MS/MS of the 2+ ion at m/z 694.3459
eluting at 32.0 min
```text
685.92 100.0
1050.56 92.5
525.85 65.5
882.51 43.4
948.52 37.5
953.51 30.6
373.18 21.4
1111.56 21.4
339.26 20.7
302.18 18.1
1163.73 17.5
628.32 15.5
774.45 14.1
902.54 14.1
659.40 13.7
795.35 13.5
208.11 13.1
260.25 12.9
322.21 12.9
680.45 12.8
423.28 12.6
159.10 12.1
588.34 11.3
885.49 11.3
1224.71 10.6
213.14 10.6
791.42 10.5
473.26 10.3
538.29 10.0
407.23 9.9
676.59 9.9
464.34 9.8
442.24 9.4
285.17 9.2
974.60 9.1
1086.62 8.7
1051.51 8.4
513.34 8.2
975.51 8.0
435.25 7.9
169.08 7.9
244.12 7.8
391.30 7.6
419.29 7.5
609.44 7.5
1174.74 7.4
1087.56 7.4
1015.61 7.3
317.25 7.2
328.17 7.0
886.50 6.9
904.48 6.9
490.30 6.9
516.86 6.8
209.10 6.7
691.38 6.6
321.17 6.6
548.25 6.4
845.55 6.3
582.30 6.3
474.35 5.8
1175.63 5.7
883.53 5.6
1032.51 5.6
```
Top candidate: WDALQDAN[Deamidated]GVAVK
Chance of being right: 0.95
Molecular formula: C61H94N16O21 | Calculated mass: 1386.6779 Da | Bond coverage: 8 of 12 | Order taken from the database: W1-D2, G9-V10, A11-K13
Peak identities: 373.18: b3; 302.18: b2; 774.45: y8; 902.54: y9; 659.40: y7; 588.34: y6; 885.49: y9-NH3; 473.26: y5; 285.17: b2-NH3; 1086.62: y11; 1087.56: y11 isotope; 1015.61: y10; 317.25: y3; 886.50: y9-NH3 isotope

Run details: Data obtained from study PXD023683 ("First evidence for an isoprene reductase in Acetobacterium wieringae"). Sample conditions: organism: enrichment culture (Acetobacterium wieringae and Comamonas sp.); material: cells; medium: H2/bicarbonate minimal medium; treatment: no isoprene; time: 10 days. Digestion protease: trypsin. Precursors were fragmented using HCD; instrument: Orbitrap Fusion Lumos. Expect fragment mass errors of up to 0.5 m/z.